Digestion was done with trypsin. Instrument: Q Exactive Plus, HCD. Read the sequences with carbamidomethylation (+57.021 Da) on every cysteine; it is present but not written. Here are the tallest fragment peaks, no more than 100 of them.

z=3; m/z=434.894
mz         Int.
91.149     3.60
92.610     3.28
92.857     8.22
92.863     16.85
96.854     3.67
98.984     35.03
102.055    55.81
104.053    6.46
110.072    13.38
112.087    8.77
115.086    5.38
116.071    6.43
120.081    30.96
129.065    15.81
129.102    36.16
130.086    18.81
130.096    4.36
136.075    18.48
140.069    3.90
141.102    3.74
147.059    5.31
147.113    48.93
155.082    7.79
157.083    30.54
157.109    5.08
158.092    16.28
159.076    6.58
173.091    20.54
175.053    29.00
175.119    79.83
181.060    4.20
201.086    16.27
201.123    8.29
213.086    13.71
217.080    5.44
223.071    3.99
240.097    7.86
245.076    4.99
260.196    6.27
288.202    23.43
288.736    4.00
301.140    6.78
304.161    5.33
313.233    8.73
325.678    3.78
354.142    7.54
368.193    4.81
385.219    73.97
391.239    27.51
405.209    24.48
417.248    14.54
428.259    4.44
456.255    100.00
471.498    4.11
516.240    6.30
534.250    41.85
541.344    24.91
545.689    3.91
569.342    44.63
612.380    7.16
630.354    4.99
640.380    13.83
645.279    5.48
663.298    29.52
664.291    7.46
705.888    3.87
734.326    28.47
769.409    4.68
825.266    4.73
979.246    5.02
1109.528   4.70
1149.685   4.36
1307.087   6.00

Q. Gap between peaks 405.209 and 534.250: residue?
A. Gap 129.041: glutamate (E), residue mass 129.043.

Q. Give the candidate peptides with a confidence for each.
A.
- RLDAIAEETER, firm, 99%

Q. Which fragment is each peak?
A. 175.119 -> y1; 304.161 -> y2; 405.209 -> y3; 534.250 -> y4; 663.298 -> y5; 734.326 -> y6; 385.219 -> b3; 456.255 -> b4; 569.342 -> b5; 640.380 -> b6; 769.409 -> b7; 157.109 -> y1-H2O; 158.092 -> y1-NH3; 516.240 -> y4-H2O; 645.279 -> y5-H2O; 368.193 -> b3-NH3; 428.259 -> a4; 541.344 -> a5; 612.380 -> a6; 173.091 -> internal AE-CO; 201.086 -> internal AE; 102.055 -> E immonium; 112.087 -> R-NH3 immonium